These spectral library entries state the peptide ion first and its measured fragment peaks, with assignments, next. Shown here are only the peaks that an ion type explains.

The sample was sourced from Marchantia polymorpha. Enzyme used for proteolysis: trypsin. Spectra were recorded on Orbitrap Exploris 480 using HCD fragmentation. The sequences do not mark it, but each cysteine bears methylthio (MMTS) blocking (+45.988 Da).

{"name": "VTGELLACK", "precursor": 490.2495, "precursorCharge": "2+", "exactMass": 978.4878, "data": [[129.102,136,"y1-H2O+"],[130.086,102,"y1-NH3+"],[131.081,58,"int. TG-CO"],[141.065,60,"int. TG-H2O"],[147.113,226,"y1+"],[159.076,182,"int. TG"],[173.128,999,"a2+"],[183.113,97,"b2-H2O+"],[187.071,181,"int. GE"],[201.123,465,"b2+"],[240.134,112,"b3-H2O+"],[243.133,65,"int. EL"],[288.119,211,"int. TGE"],[296.109,440,"y2+"],[298.211,60,"int. LLA"],[300.155,400,"int. GEL"],[367.145,624,"y3+"],[401.203,195,"int. TGEL"],[413.239,115,"int. GELL"],[480.231,346,"y4+"],[593.314,330,"y5+"],[722.354,91,"y6+"],[779.377,892,"y7+"],[880.425,676,"y8+"]]}
Estimated probability: 99%

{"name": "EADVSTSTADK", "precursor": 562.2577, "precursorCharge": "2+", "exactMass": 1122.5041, "data": [[129.102,105,"y1-H2O+"],[130.086,30,"y1-NH3+"],[147.112,83,"y1+"],[169.097,29,"int. VS-H2O"],[171.076,30,"int. ST-H2O"],[173.092,329,"a2+"],[183.076,214,"b2-H2O+"],[187.107,261,"int. VS"],[189.087,57,"int. ST"],[201.086,93,"b2+"],[215.103,39,"int. DV"],[262.139,172,"y2+"],[288.119,39,"a3+"],[298.103,313,"b3-H2O+"],[302.135,27,"int. DVS"],[316.113,178,"b3+"],[333.177,133,"y3+"],[375.151,49,"int. STAD"],[397.173,40,"b4-H2O+"],[434.225,149,"y4+"],[484.204,53,"b5-H2O+"],[521.256,198,"y5+"],[622.303,292,"y6+"],[691.327,84,"y7-H2O+"],[709.335,999,"y7+"],[808.404,134,"y8+"],[923.430,231,"y9+"],[994.472,33,"y10+"]]}
Estimated probability: 99%

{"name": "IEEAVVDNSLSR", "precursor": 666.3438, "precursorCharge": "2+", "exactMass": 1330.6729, "data": [[173.092,37,"int. EA-CO"],[175.119,91,"y1+"],[201.087,108,"int. EA"],[215.139,512,"a2+"],[231.097,25,"int. EE-CO"],[241.081,38,"int. EE-H2O"],[243.134,586,"b2+"],[259.092,100,"int. EE"],[262.151,51,"y2+"],[282.145,25,"int. EAV-H2O"],[300.155,64,"int. EAV"],[312.119,75,"int. EEA-H2O"],[330.129,175,"int. EEA"],[372.176,217,"b3+"],[429.198,68,"int. EEAV"],[443.213,150,"b4+"],[462.266,54,"y4+"],[514.287,31,"a5+"],[542.281,30,"b5+"],[559.281,24,"y5-NH3+"],[576.309,390,"y5+"],[674.309,36,"y6-NH3+"],[691.336,512,"y6+"],[773.382,33,"y7-NH3+"],[790.404,999,"y7+"],[889.473,519,"y8+"],[960.510,445,"y9+"],[1071.542,89,"y10-H2O+"],[1089.552,591,"y10+"],[1200.587,32,"y11-H2O+"],[1218.594,165,"y11+"]]}
Estimated probability: 99%